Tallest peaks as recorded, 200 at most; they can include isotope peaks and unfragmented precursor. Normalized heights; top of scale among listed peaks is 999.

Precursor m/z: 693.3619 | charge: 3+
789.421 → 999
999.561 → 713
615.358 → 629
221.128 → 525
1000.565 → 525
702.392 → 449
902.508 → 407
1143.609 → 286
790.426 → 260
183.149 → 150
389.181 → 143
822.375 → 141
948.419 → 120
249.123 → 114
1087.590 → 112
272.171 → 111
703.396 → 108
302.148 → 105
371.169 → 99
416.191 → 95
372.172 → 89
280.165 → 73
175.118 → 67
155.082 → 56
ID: TFGGAPGFSLGSPLSSPVFPR
Conf.: 99%
Mass error: +0.3 ppm
Share of listed intensity explained: 90%
Backbone bonds with an ion: 10 of 20
Interpreted peaks: 175.12 -> y(1); 272.17 -> y(2); 615.36 -> y(5); 702.39 -> y(6); 789.42 -> y(7); 902.51 -> y(8); 999.56 -> y(9); 1143.61 -> y(11); 249.12 -> b(2); 822.38 -> b(9); 416.19 -> b(5)-H2O; 221.13 -> a(2); 155.08 -> int. PG; 302.15 -> int. PGF; 389.18 -> int. PGFS; 703.40 -> y(6) iso1; 790.43 -> y(7) iso1; 1000.57 -> y(9) iso1

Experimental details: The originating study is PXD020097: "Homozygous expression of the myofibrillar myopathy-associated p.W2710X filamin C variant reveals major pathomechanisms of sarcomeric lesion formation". Source species: Mus musculus. Experimental condition: material: soleus muscle fiber sarcoplasm, laser-microdissected; extract: tryptic digest. Proteins were subjected to digestion with trypsin. Run on Q Exactive.